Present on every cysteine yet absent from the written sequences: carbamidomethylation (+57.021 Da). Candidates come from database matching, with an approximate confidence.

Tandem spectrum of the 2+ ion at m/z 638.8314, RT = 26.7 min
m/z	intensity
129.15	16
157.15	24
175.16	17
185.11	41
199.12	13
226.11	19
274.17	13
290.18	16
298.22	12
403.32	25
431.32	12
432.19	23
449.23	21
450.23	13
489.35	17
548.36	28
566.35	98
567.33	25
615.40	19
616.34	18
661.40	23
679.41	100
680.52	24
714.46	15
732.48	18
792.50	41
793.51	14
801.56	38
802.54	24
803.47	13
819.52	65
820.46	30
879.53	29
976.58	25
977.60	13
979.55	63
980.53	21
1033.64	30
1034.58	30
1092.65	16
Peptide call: ENGPSLIYIDR (confidence 99%)
Mods: none; Precursor error: +1.8 ppm; Matched intensity: 51%; Bond coverage: 9 of 10; From protein: 3-isopropylmalate dehydratase (Nmar_0422, A9A5B9); Protein positions: 19-29; Protein's organism: Nitrosopumilus maritimus; Precursor neutral mass: 1275.648 Da; Residues whose order the peaks leave open: E1-N2
Assignments:
* 679.41 = y5
* 566.35 = y4
* 792.50 = y6
* 1033.64 = y9
* 879.53 = y7
* 548.36 = y4-18
* 567.33 = y4+i
* 976.58 = y8
* 403.32 = y3
* 157.15 = y1-18
* 680.52 = y5+i
* 661.40 = y5-18
* 226.11 = b2-18
* 175.16 = y1
* 290.18 = y2
* 793.51 = y6+i
* 977.60 = y8+i
* 431.32 = y7-18(2+)

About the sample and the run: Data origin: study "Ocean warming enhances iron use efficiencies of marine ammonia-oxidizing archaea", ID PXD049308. The sample material stems from Nitrosopumilus maritimus SCM1. The protein sample was treated with trypsin for digestion. Instrument used: Orbitrap Fusion. Fragments were measured at unit resolution, so match them within 0.5 m/z.